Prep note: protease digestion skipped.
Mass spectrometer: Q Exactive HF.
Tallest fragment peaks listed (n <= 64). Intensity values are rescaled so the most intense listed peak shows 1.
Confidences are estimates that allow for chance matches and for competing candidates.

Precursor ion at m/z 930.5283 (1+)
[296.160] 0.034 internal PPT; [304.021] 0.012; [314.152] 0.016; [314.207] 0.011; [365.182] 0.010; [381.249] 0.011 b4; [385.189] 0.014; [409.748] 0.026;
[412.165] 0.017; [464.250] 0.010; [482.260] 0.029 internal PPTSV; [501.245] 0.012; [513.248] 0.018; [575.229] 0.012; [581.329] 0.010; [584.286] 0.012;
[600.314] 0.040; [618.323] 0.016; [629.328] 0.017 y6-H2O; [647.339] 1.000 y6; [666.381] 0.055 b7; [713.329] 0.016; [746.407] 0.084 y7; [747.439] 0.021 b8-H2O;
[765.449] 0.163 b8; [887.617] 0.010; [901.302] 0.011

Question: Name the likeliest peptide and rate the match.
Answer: LAVPPTSVF [0.99]